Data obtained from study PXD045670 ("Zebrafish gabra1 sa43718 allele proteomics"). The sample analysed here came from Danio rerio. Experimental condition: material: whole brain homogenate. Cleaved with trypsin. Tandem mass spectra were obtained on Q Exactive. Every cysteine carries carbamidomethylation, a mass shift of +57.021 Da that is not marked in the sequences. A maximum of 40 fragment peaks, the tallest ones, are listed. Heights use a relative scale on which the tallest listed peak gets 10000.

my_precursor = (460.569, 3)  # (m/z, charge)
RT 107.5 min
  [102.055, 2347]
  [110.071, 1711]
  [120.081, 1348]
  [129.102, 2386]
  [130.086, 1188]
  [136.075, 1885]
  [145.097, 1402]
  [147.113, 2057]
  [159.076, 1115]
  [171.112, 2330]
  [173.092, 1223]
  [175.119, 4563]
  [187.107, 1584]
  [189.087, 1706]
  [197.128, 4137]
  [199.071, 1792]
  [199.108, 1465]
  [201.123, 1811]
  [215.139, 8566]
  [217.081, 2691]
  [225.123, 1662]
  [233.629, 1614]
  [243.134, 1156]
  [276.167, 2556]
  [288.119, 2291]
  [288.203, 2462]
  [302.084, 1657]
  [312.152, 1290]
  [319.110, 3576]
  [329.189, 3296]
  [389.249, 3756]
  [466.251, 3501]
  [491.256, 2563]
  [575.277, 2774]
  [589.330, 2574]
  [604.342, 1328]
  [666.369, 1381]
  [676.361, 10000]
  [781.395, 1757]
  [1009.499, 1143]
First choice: TPTADLDTVHGPR [0.99]
Molecular formula: C58H94N18O21; Monoisotopic mass: 1378.6841 Da; Backbone bonds with an ion: 7 of 12; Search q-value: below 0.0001; From protein: Procollagen C-endopeptidase enhancer b (pcolceb, B3DJG2); Residues: 277-289; Precursor neutral mass: 1378.685 Da
Matched peaks:
  [102.055, 2347] <unknown>
  [110.071, 1711] <imm. H>
  [120.081, 1348] <unknown>
  [129.102, 2386] <unknown>
  [130.086, 1188] <unknown>
  [136.075, 1885] <unknown>
  [145.097, 1402] <unknown>
  [147.113, 2057] <unknown>
  [159.076, 1115] <unknown>
  [171.112, 2330] <a2>
  [173.092, 1223] <unknown>
  [175.119, 4563] <y1>
  [187.107, 1584] <unknown>
  [189.087, 1706] <unknown>
  [197.128, 4137] <unknown>
  [199.071, 1792] <unknown>
  [199.108, 1465] <b2>
  [201.123, 1811] <unknown>
  [215.139, 8566] <unknown>
  [217.081, 2691] <unknown>
  [225.123, 1662] <unknown>
  [233.629, 1614] <y4 2+>
  [243.134, 1156] <unknown>
  [276.167, 2556] <unknown>
  [288.119, 2291] <internal TAD>
  [288.203, 2462] <unknown>
  [302.084, 1657] <unknown>
  [312.152, 1290] <unknown>
  [319.110, 3576] <unknown>
  [329.189, 3296] <y3>
  [389.249, 3756] <unknown>
  [466.251, 3501] <y4>
  [491.256, 2563] <unknown>
  [575.277, 2774] <unknown>
  [589.330, 2574] <unknown>
  [604.342, 1328] <unknown>
  [666.369, 1381] <y6>
  [676.361, 10000] <unknown>
  [781.395, 1757] <y7>
  [1009.499, 1143] <y9>